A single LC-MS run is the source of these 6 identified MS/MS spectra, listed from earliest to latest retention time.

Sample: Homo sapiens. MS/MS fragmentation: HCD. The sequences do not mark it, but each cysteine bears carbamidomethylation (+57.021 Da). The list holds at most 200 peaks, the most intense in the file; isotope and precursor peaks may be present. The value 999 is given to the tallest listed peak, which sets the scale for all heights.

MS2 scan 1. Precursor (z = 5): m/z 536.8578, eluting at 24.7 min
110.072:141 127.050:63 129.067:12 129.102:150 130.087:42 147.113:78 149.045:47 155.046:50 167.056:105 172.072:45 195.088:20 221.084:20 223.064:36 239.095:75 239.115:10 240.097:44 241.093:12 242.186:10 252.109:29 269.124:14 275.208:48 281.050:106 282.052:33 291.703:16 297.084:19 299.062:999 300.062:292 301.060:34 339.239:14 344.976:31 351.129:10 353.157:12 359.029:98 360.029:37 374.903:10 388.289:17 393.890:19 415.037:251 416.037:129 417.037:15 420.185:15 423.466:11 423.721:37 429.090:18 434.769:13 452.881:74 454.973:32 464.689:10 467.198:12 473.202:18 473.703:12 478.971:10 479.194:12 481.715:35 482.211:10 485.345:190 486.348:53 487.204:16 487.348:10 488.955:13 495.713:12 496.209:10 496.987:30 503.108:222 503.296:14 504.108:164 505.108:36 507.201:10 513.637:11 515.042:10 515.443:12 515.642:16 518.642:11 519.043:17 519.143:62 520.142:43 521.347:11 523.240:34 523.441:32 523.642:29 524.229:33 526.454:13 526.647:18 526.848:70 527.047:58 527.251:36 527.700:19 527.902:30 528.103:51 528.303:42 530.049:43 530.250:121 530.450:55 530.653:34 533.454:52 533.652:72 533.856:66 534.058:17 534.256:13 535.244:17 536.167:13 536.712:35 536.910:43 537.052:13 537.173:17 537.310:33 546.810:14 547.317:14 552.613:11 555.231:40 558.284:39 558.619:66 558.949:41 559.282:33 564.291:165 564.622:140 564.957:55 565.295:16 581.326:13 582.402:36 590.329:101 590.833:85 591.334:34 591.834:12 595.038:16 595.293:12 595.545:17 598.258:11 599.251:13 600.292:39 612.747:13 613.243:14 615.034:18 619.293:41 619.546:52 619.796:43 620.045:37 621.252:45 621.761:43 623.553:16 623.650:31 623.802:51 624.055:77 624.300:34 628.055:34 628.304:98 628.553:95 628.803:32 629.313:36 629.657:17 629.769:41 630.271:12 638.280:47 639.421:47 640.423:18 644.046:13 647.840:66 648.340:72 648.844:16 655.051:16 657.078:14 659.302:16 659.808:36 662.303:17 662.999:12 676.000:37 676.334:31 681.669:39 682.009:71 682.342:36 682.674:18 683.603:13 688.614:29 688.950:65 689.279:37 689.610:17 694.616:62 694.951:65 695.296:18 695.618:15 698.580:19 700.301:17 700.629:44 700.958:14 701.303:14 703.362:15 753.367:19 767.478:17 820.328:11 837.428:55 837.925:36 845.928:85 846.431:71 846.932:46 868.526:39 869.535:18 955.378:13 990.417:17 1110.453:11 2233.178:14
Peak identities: 147.113 (y1) | 275.208 (y2) | 388.289 (y3) | 485.345 (y4) | 582.402 (y5) | 291.703 (y5++) | 639.421 (y6) | 767.478 (y7) | 868.526 (y8) | 434.769 (y8++) | 503.296 (y9++) | 546.810 (y10++) | 590.329 (y11++) | 393.890 (y11+++) | 647.840 (y12++) | 845.928 (y16++) | 564.291 (y16+++) | 681.669 (y20+++) | 753.367 (y22+++) | 172.072 (b2) | 524.229 (b5) | 695.296 (b7) | 990.417 (b10) | 495.713 (b10++) | 629.769 (b13++) | 420.185 (b13+++) | 700.301 (b21+++) | 129.102 (y1-H2O) | 130.087 (y1-NH3) | 581.326 (y11-H2O++) | 703.362 (y13-NH3++) | 837.428 (y16-NH3++) | 155.046 (b2-NH3) | 507.201 (b5-NH3) | 487.204 (b10-NH3++) | 621.252 (b13-NH3++) | 533.454 (p-NH3^5) | 269.124 (internal-PGN) | 339.239 (internal-PLK) | 353.157 (internal-NHT) | 467.198 (internal-NNHT) | 110.072 (immonium H) | 486.348 (y4 isotope) | 487.348 (y4 2nd isotope) | 533.652 (p-NH3^5 isotope) | 533.856 (p-NH3^5 2nd isotope) | 534.058 (p-NH3^5 3rd isotope) | 547.317 (y10++ isotope) | 564.622 (y16+++ isotope) | 564.957 (y16+++ 2nd isotope) | 565.295 (y16+++ 3rd isotope) | 590.833 (y11++ isotope) | 591.334 (y11++ 2nd isotope) | 591.834 (y11++ 3rd isotope) | 630.271 (b13++ isotope) | 640.423 (y6 isotope) | 648.340 (y12++ isotope) | 648.844 (y12++ 2nd isotope) | 682.009 (y20+++ isotope) | 682.342 (y20+++ 2nd isotope) | 682.674 (y20+++ 3rd isotope) | 837.925 (y16-NH3++ isotope) | 846.431 (y16++ isotope) | 846.932 (y16++ 2nd isotope) | 869.535 (y8 isotope)
First choice: GNNHTNGTGHPGNQDSSHTQGPPLKK
Match confidence: secure, 99%
Next best: none
Elemental formula: C109H170N40O40 | Explained intensity: 32% | Protein's organism: Homo sapiens | Neutral mass: 2679.253 Da

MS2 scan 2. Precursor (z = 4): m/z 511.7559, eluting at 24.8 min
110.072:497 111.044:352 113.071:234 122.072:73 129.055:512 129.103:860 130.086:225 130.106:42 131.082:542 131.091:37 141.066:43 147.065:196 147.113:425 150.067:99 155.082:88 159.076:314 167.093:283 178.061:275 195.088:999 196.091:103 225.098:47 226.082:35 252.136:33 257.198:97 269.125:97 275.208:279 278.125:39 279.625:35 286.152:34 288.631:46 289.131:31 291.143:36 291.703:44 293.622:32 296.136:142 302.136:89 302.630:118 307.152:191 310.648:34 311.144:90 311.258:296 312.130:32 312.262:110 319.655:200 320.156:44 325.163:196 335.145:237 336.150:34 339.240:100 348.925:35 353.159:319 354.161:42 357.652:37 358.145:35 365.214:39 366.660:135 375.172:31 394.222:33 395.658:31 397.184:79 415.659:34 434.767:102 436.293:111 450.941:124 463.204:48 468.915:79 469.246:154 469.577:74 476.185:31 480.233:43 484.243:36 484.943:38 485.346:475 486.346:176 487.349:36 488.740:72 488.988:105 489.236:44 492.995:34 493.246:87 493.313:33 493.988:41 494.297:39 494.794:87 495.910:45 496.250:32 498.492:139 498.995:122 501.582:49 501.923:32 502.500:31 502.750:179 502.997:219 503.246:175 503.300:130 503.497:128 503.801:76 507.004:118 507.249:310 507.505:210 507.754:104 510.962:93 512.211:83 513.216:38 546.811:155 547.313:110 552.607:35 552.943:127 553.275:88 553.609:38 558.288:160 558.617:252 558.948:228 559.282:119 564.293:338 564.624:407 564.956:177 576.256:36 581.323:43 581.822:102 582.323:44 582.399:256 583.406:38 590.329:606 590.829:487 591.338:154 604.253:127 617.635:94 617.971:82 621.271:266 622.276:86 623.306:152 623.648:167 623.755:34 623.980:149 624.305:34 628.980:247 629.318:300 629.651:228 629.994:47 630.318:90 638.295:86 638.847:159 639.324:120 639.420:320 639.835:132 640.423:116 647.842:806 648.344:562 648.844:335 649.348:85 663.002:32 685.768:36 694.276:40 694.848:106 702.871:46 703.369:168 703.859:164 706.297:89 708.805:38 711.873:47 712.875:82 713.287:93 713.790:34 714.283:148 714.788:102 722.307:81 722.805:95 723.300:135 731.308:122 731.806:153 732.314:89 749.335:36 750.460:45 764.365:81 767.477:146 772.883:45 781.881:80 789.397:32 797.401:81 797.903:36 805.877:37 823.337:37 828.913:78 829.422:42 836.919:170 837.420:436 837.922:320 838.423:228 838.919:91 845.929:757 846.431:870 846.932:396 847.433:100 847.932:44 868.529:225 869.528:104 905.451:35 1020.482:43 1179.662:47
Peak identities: 147.113 (y1) | 275.208 (y2) | 485.346 (y4) | 582.399 (y5) | 291.703 (y5++) | 639.420 (y6) | 767.477 (y7) | 868.529 (y8) | 434.767 (y8++) | 503.300 (y9++) | 546.811 (y10++) | 1179.662 (y11) | 590.329 (y11++) | 647.842 (y12++) | 711.873 (y13++) | 797.401 (y15++) | 845.929 (y16++) | 564.293 (y16+++) | 628.980 (y18+++) | 159.076 (b2) | 353.159 (b4) | 621.271 (b7) | 311.144 (b7++) | 749.335 (b8) | 375.172 (b8++) | 731.308 (b15++) | 129.103 (y1-H2O) | 130.086 (y1-NH3) | 257.198 (y2-H2O) | 750.460 (y7-NH3) | 494.297 (y9-H2O++) | 581.323 (y11-H2O++) | 581.822 (y11-NH3++) | 639.324 (y12-NH3++) | 702.871 (y13-H2O++) | 836.919 (y16-H2O++) | 837.420 (y16-NH3++) | 905.451 (y17-H2O++) | 141.066 (b2-H2O) | 335.145 (b4-H2O) | 604.253 (b7-NH3) | 302.136 (b7-H2O++) | 302.630 (b7-NH3++) | 366.660 (b8-NH3++) | 722.307 (b15-H2O++) | 722.805 (b15-NH3++) | 131.082 (a2) | 325.163 (a4) | 507.004 (p-H2O++++) | 507.249 (p-NH3++++) | 155.082 (internal-PG) | 167.093 (internal-GH-CO) | 195.088 (internal-GH) | 225.098 (internal-SH) | 252.136 (internal-GPP) | 269.125 (internal-PGN) | 278.125 (internal-TGH-H2O) | 296.136 (internal-TGH) | 312.130 (internal-SSH) | 339.240 (internal-PLK) | 397.184 (internal-PGNQ) | 436.293 (internal-PPLK) | 512.211 (internal-PGNQD) | 110.072 (immonium H) | 130.106 (y1-H2O isotope) | 131.091 (y1-NH3 isotope) | 196.091 (internal-GH isotope) | 336.150 (b4-H2O isotope) | 354.161 (b4 isotope) | 486.346 (y4 isotope) | 487.349 (y4 2nd isotope) | 494.794 (y9-H2O++ isotope) | 503.801 (y9++ isotope) | 513.216 (internal-PGNQD isotope) | 547.313 (y10++ isotope) | 564.624 (y16+++ isotope) | 564.956 (y16+++ 2nd isotope) | 582.323 (y11-NH3++ isotope) | 583.406 (y5 isotope) | 590.829 (y11++ isotope) | 622.276 (b7 isotope) | 629.318 (y18+++ isotope) | 629.651 (y18+++ 2nd isotope) | 640.423 (y6 isotope) | 648.344 (y12++ isotope) | 648.844 (y12++ 2nd isotope) | 649.348 (y12++ 3rd isotope) | 703.369 (y13-H2O++ isotope) | 731.806 (b15++ isotope) | 732.314 (b15++ 2nd isotope) | 797.903 (y15++ isotope) | 837.922 (y16-NH3++ isotope) | 838.423 (y16-NH3++ 2nd isotope) | 838.919 (y16-NH3++ 3rd isotope) | 846.431 (y16++ isotope) | 846.932 (y16++ 2nd isotope) | 847.433 (y16++ 3rd isotope) | 869.528 (y8 isotope)
First choice: GTGHPGNQDSSHTQGPPLKK picked at isotope +1
Match confidence: probable, 90%
Next best: none
Elemental formula: C85H135N29O30 | Explained intensity: 67% | Protein's organism: Homo sapiens | Neutral mass: 2042.994 Da (M+1 peak)

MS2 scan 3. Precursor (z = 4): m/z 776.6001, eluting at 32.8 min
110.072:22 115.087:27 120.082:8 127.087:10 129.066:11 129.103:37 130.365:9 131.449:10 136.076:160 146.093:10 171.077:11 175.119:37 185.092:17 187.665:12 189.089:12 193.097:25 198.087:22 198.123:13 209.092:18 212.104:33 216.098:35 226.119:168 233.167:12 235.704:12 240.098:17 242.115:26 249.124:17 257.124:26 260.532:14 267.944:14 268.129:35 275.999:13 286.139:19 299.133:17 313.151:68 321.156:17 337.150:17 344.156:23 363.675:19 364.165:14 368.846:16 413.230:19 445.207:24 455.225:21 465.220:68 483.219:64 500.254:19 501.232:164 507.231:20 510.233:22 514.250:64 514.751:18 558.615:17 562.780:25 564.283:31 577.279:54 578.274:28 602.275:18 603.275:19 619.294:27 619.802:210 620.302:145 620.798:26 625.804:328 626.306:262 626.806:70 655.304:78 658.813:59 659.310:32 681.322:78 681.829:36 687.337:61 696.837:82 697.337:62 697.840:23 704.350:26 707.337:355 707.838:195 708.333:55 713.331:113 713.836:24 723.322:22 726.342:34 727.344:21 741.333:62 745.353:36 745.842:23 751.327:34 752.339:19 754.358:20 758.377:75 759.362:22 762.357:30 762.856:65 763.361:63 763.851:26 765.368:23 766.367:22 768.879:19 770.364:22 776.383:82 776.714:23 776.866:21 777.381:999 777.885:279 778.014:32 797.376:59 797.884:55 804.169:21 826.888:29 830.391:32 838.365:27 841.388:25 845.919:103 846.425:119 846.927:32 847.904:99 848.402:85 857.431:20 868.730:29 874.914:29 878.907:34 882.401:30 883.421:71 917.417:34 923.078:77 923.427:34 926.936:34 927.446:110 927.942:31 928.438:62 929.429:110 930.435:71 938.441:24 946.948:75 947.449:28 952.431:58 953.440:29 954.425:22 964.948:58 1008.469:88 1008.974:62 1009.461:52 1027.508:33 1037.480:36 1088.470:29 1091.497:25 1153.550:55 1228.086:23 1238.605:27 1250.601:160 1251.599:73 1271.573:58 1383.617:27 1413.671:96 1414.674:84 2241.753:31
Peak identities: 175.119 (y1) | 413.230 (y3) | 765.368 (y6) | 928.438 (y7) | 1153.550 (y9) | 577.279 (y9++) | 1250.601 (y10) | 625.804 (y10++) | 797.376 (y13++) | 847.904 (y14++) | 883.421 (y15++) | 926.936 (y16++) | 1008.469 (y17++) | 752.339 (y27++++) | 185.092 (b2) | 286.139 (b3) | 501.232 (b5) | 726.342 (b7) | 1088.470 (b11) | 681.322 (y11-NH3++) | 745.353 (y12-NH3++) | 874.914 (y15-NH3++) | 268.129 (b3-H2O) | 483.219 (b5-H2O) | 882.401 (b9-H2O) | 313.151 (internal-SQP) | 344.156 (internal-SQQ) | 445.207 (internal-TSQQ) | 741.333 (internal-PQYSHQ) | 110.072 (immonium H) | 136.076 (immonium Y) | 626.306 (y10++ isotope) | 626.806 (y10++ 2nd isotope) | 681.829 (y11-NH3++ isotope) | 727.344 (b7 isotope) | 766.367 (y6 isotope) | 797.884 (y13++ isotope) | 848.402 (y14++ isotope) | 1008.974 (y17++ isotope) | 1251.599 (y10 isotope)
First choice: PSTSQPQSSMGYSATSQQPPQYSHQTHR
Match confidence: probable, 90%
Next best: none
Elemental formula: C129H195N41O47S | Explained intensity: 30% | Protein's organism: Homo sapiens | Neutral mass: 3102.371 Da

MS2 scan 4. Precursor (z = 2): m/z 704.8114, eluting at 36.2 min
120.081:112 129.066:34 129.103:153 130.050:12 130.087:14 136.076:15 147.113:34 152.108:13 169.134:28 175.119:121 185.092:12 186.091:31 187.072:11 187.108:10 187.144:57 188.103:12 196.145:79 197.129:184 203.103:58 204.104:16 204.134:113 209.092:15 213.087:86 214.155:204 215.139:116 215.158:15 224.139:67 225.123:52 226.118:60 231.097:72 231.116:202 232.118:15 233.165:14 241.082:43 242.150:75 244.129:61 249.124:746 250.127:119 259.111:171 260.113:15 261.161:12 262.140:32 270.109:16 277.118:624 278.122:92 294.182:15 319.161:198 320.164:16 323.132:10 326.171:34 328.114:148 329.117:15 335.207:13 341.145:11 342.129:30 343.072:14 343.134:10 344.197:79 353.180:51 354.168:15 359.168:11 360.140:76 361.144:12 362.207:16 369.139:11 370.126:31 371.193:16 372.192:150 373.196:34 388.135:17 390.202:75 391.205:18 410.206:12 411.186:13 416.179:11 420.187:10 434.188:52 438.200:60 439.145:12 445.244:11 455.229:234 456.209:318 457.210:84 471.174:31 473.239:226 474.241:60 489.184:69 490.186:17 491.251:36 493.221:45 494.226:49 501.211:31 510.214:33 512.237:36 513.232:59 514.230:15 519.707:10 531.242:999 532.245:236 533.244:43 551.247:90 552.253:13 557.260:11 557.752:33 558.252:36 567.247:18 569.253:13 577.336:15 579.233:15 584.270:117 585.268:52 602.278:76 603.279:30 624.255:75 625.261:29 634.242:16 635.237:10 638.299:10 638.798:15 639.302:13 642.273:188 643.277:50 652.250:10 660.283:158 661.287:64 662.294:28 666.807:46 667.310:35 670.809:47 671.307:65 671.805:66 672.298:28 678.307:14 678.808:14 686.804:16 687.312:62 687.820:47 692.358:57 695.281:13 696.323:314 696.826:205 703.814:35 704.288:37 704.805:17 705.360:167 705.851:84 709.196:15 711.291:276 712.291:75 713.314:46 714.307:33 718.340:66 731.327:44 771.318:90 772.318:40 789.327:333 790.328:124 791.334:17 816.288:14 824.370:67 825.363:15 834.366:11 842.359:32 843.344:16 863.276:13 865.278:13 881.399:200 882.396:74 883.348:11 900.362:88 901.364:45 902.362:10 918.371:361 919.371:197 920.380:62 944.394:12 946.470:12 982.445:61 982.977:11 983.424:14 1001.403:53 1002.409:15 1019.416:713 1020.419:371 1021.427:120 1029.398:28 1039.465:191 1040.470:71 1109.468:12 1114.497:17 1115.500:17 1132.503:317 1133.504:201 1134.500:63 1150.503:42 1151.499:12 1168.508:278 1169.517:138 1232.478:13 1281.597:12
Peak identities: 204.134 (y2) | 319.161 (y3) | 434.188 (y4) | 531.242 (y5) | 660.283 (y6) | 789.327 (y7) | 918.371 (y8) | 1019.416 (y9) | 510.214 (y9++) | 1132.503 (y10) | 277.118 (b2) | 390.202 (b3) | 491.251 (b4) | 187.108 (y2-NH3) | 416.179 (y4-H2O) | 513.232 (y5-H2O) | 642.273 (y6-H2O) | 771.318 (y7-H2O) | 900.362 (y8-H2O) | 1001.403 (y9-H2O) | 501.211 (y9-H2O++) | 1114.497 (y10-H2O) | 557.752 (y10-H2O++) | 259.111 (b2-H2O) | 372.192 (b3-H2O) | 473.239 (b4-H2O) | 602.278 (b5-H2O) | 731.327 (b6-H2O) | 249.124 (a2) | 362.207 (a3) | 704.805 (p++) | 185.092 (internal-PD-CO) | 187.144 (internal-LT-CO) | 197.129 (internal-LT-H2O) | 203.103 (internal-TE-CO) | 213.087 (internal-PD) | 215.139 (internal-LT) | 231.097 (internal-TE) | 233.165 (internal-FL-CO) | 244.129 (internal-DK) | 261.161 (internal-FL) | 328.114 (internal-PDD) | 342.129 (internal-EPD) | 360.140 (internal-TEE) | 370.126 (internal-EEE-H2O) | 388.135 (internal-EEE) | 456.209 (internal-PDDK) | 471.174 (internal-EEPD) | 489.184 (internal-TEEE) | 120.081 (immonium F) | 204.104 (internal-TE-CO isotope) | 250.127 (a2 isotope) | 260.113 (b2-H2O isotope) | 278.122 (b2 isotope) | 320.164 (y3 isotope) | 329.117 (internal-PDD isotope) | 343.134 (internal-EPD isotope) | 361.144 (internal-TEE isotope) | 373.196 (b3-H2O isotope) | 391.205 (b3 isotope) | 457.210 (internal-PDDK isotope) | 474.241 (b4-H2O isotope) | 490.186 (internal-TEEE isotope) | 514.230 (y5-H2O isotope) | 532.245 (y5 isotope) | 533.244 (y5 2nd isotope) | 558.252 (y10-H2O++ isotope) | 603.279 (b5-H2O isotope) | 643.277 (y6-H2O isotope) | 661.287 (y6 isotope) | 662.294 (y6 2nd isotope) | 772.318 (y7-H2O isotope) | 790.328 (y7 isotope) | 791.334 (y7 2nd isotope) | 901.364 (y8-H2O isotope) | 902.362 (y8-H2O 2nd isotope) | 919.371 (y8 isotope) | 920.380 (y8 2nd isotope) | 1002.409 (y9-H2O isotope) | 1020.419 (y9 isotope) | 1021.427 (y9 2nd isotope) | 1115.500 (y10-H2O isotope) | 1133.504 (y10 isotope) | 1134.500 (y10 2nd isotope)
First choice: EFLTEEEPDDKG
Match confidence: secure, 99%
Next best: none
Elemental formula: C60H89N13O26 | Explained intensity: 63% | Protein's organism: Homo sapiens | Neutral mass: 1407.608 Da
Likely co-fragmented peptide: QIEGTGISMSACR, charge 2, m/z 705.33; its peaks: 175.119 (y1) | 242.150 (b2) | 371.193 (b3) | 493.221 (y4) | 624.255 (y5) | 711.291 (y6) | 824.370 (y7) | 881.399 (y8) | 982.445 (y9) | 1039.465 (y10) | 1168.508 (y11) | 1281.597 (y12)

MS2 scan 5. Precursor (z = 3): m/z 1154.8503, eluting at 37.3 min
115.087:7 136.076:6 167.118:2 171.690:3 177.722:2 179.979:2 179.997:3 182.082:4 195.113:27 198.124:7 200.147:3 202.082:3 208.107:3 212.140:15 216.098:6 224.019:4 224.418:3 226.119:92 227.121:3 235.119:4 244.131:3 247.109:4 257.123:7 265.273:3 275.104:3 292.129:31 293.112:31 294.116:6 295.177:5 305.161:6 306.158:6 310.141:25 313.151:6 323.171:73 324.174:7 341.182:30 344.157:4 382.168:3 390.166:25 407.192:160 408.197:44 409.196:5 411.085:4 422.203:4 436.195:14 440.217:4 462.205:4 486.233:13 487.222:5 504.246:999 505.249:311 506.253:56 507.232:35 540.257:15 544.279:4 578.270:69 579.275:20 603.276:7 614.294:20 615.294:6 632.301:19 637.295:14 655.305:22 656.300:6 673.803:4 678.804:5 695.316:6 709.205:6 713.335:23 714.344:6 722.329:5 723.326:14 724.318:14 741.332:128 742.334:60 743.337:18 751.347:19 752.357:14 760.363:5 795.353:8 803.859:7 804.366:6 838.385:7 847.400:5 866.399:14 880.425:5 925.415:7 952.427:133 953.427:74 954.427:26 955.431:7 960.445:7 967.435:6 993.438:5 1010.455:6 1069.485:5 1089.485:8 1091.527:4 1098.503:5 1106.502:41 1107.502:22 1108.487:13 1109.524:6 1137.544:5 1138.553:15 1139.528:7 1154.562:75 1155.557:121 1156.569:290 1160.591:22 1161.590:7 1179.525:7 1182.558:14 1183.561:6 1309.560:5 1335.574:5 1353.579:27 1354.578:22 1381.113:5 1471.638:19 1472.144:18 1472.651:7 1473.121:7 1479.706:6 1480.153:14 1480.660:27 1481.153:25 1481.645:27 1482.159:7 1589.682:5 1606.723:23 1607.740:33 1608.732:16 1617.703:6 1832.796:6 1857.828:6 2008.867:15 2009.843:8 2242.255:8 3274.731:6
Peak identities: 182.082 (y1) | 310.141 (y2) | 407.192 (y3) | 504.246 (y4) | 632.301 (y5) | 760.363 (y6) | 847.400 (y7) | 202.082 (b2) | 436.195 (b4) | 507.232 (b5) | 578.270 (b6) | 741.332 (b7) | 838.385 (b8) | 952.427 (b9) | 1106.502 (b11) | 1606.723 (b16) | 803.859 (b16++) | 1480.153 (b29++) | 292.129 (y2-H2O) | 293.112 (y2-NH3) | 390.166 (y3-NH3) | 486.233 (y4-H2O) | 487.222 (y4-NH3) | 1309.560 (y12-NH3) | 723.326 (b7-H2O) | 1089.485 (b11-NH3) | 1589.682 (b16-NH3) | 795.353 (b16-NH3++) | 1471.638 (b29-NH3++) | 408.197 (a4) | 713.335 (a7) | 167.118 (internal-PP-CO) | 195.113 (internal-PP) | 198.124 (internal-QP-CO) | 216.098 (internal-SQ) | 226.119 (internal-QP) | 235.119 (internal-PH) | 257.123 (internal-QQ) | 306.158 (internal-PHA) | 313.151 (internal-SQP) | 323.171 (internal-QPP) | 344.157 (internal-SQQ) | 440.217 (internal-PGPST) | 540.257 (internal-PHAAY) | 136.076 (immonium Y) | 227.121 (internal-QP isotope) | 294.116 (y2-NH3 isotope) | 324.174 (internal-QPP isotope) | 505.249 (y4 isotope) | 506.253 (y4 2nd isotope) | 579.275 (b6 isotope) | 714.344 (a7 isotope) | 742.334 (b7 isotope) | 743.337 (b7 2nd isotope) | 804.366 (b16++ isotope) | 953.427 (b9 isotope) | 954.427 (b9 2nd isotope) | 955.431 (b9 3rd isotope) | 1107.502 (b11 isotope) | 1472.144 (b29-NH3++ isotope) | 1472.651 (b29-NH3++ 2nd isotope) | 1480.660 (b29++ isotope) | 1481.153 (b29++ 2nd isotope) | 1481.645 (b29++ 3rd isotope)
First choice: SNPHAAYPNPGPSTSQPQSSMGYSATSQQPPQY
Match confidence: probable, 90%
Next best: none
Elemental formula: C148H216N42O53S | Explained intensity: 72% | Protein's organism: Homo sapiens | Neutral mass: 3461.529 Da

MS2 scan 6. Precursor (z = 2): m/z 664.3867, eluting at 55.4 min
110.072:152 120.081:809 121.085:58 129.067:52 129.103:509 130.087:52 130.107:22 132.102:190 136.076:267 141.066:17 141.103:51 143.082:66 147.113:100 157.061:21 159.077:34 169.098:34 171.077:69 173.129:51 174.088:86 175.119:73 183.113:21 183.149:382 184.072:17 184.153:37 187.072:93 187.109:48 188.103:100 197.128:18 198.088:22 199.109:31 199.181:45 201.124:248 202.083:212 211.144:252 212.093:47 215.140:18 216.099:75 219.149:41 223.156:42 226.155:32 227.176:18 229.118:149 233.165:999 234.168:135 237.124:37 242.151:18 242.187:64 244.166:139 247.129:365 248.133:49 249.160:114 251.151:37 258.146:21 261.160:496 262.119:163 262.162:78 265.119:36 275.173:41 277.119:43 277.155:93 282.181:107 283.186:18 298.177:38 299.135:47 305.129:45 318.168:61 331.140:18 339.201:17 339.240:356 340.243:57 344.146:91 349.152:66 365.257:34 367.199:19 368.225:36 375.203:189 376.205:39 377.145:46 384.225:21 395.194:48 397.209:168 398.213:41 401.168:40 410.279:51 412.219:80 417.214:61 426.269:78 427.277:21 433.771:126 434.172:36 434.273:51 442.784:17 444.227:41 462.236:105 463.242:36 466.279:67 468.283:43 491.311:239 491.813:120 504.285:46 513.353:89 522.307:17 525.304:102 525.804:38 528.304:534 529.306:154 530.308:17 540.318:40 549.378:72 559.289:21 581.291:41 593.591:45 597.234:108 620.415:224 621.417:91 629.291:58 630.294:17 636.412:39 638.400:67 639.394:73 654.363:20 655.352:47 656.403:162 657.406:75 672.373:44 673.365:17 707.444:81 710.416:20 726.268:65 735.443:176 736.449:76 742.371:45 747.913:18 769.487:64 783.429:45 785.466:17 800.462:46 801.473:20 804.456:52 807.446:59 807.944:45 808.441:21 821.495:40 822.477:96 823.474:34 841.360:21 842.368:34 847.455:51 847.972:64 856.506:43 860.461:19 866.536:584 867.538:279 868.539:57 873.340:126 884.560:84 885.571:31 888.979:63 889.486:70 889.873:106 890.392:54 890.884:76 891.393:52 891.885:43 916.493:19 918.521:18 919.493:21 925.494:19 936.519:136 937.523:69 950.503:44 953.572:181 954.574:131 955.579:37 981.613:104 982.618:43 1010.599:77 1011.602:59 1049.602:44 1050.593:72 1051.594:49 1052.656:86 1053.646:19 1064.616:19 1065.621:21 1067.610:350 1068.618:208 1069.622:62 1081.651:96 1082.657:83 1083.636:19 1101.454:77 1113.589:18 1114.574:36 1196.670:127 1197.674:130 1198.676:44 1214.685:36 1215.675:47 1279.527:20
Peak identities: 132.102 (y1) | 247.129 (y2) | 318.168 (y3) | 528.304 (y5) | 656.403 (y6) | 769.487 (y7) | 866.536 (y8) | 433.771 (y8++) | 953.572 (y9) | 1067.610 (y10) | 1214.685 (y11) | 261.160 (b2) | 375.203 (b3) | 462.236 (b4) | 559.289 (b5) | 672.373 (b6) | 800.462 (b7) | 1010.599 (b9) | 1081.651 (b10) | 1196.670 (b11) | 229.118 (y2-H2O) | 468.283 (y9-H2O++) | 1049.602 (y10-H2O) | 1050.593 (y10-NH3) | 525.304 (y10-H2O++) | 444.227 (b4-H2O) | 654.363 (b6-H2O) | 655.352 (b6-NH3) | 1064.616 (b10-NH3) | 233.165 (a2) | 1053.646 (a10) | 159.077 (internal-AD-CO) | 174.088 (internal-NS-CO) | 183.149 (internal-PL-CO) | 184.072 (internal-NS-H2O) | 187.072 (internal-AD) | 202.083 (internal-NS) | 211.144 (internal-PL) | 226.155 (internal-KP) | 242.187 (internal-LK) | 262.119 (internal-FN) | 282.181 (internal-PLA) | 298.177 (internal-SPL) | 299.135 (internal-NSP) | 331.140 (internal-FNS-H2O) | 339.240 (internal-PLK) | 349.152 (internal-FNS) | 397.209 (internal-PLAD) | 410.279 (internal-KPLA) | 412.219 (internal-NSPL) | 426.269 (internal-SPLK) | 549.378 (internal-PLKPL) | 620.415 (internal-PLKPLA) | 120.081 (immonium F) | 121.085 (immonium F isotope) | 184.153 (internal-PL-CO isotope) | 234.168 (a2 isotope) | 248.133 (y2 isotope) | 262.162 (b2 isotope) | 283.186 (internal-PLA isotope) | 340.243 (internal-PLK isotope) | 376.205 (b3 isotope) | 398.213 (internal-PLAD isotope) | 434.273 (y8++ isotope) | 463.242 (b4 isotope) | 525.804 (y10-H2O++ isotope) | 529.306 (y5 isotope) | 530.308 (y5 2nd isotope) | 621.417 (internal-PLKPLA isotope) | 657.406 (y6 isotope) | 801.473 (b7 isotope) | 867.538 (y8 isotope) | 868.539 (y8 2nd isotope) | 954.574 (y9 isotope) | 955.579 (y9 2nd isotope) | 1011.602 (b9 isotope) | 1051.594 (y10-NH3 isotope) | 1065.621 (b10-NH3 isotope) | 1068.618 (y10 isotope) | 1069.622 (y10 2nd isotope) | 1082.657 (b10 isotope) | 1197.674 (b11 isotope) | 1198.676 (b11 2nd isotope)
First choice: LFNSPLKPLADL
Match confidence: secure, 99%
Next best: none
Elemental formula: C63H102N14O17 | Explained intensity: 61% | Neutral mass: 1326.759 Da